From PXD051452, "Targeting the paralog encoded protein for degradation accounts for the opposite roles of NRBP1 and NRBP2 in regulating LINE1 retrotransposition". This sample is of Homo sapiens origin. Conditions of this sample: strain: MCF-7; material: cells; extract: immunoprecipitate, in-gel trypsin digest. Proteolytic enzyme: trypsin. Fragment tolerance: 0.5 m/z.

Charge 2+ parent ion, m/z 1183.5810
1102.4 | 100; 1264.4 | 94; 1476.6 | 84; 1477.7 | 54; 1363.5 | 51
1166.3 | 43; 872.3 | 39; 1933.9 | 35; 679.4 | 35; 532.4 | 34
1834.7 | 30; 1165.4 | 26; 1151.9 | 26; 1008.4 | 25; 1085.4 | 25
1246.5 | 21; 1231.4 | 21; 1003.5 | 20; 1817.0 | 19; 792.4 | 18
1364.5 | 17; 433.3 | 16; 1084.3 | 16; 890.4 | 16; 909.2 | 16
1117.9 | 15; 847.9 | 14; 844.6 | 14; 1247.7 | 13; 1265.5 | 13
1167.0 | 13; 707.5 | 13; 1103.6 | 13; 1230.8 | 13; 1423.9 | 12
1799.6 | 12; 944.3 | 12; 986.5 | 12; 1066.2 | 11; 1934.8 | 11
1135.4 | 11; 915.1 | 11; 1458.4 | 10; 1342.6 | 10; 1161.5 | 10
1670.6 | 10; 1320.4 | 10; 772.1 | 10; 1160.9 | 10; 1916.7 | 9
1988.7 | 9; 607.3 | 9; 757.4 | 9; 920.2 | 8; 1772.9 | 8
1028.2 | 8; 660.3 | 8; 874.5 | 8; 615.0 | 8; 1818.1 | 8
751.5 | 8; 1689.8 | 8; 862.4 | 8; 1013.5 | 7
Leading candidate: GFTEDQLVLVEQNTLM(+15.99)VEER
Estimated confidence: near certain, 99%
Mods: oxidation on M16 | Molecular formula: C101H164N26O37S | Calculated mass: 2365.1471 Da | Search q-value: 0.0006 | Residues whose order the peaks leave open: G1-D5, Q6-V8, Q12-T14, E18-R20
Explained peaks: {"y3": 433.3, "y4": 532.4, "y5": 679.4, "y6": 792.4, "y9": 1135.4, "y10": 1264.4, "y11": 1363.5, "y12": 1476.6, "y15": 1817.0, "y15(2+)": 909.2, "b8": 890.4, "b9": 1003.5, "b10": 1102.4, "b11": 1231.4, "b16": 1834.7, "b17": 1933.9, "y10-18": 1246.5, "b6-18": 660.3, "b8-18": 872.3, "b9-17": 986.5, "b12-17": 1342.6, "a8": 862.4, "b10 iso1": 1103.6, "y10 iso1": 1265.5, "y11 iso1": 1364.5, "y12 iso1": 1477.7, "y15 iso1": 1818.1, "b17 iso1": 1934.8}